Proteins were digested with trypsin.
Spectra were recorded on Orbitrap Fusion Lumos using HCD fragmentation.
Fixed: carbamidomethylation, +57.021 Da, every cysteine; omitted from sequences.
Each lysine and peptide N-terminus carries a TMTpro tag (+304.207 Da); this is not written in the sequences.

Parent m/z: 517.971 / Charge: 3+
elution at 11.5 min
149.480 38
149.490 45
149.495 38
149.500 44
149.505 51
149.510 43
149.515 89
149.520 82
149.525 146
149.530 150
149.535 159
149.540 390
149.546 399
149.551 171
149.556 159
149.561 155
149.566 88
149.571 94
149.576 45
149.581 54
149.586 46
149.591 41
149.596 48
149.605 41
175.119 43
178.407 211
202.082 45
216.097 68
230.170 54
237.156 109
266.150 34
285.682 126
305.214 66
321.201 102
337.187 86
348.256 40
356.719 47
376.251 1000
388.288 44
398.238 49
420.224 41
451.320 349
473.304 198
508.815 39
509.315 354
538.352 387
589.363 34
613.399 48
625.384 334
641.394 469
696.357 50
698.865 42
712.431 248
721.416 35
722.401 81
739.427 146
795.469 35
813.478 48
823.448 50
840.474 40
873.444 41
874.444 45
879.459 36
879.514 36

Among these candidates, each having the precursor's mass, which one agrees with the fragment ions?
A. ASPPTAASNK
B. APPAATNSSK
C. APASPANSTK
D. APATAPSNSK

B, that is, APPAATNSSK. b and y ions matched: 2 for A, 10 for B, 3 for C and 6 for D.

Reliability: confident, 99%
Assignments: int NS 202.08, int TN 216.10, int PPA 266.15, intact tag 305.21, int PPAA 337.19, a1 348.26, b1 376.25, y1 451.32, b2 473.30, y2 538.35, a4 613.40, y3 625.38, b4 641.39, b5 712.43, y4-H2O 721.42, y4-NH3 722.40, y4 739.43, b6-H2O 795.47, b6 813.48, y5-NH3 823.45, y5 840.47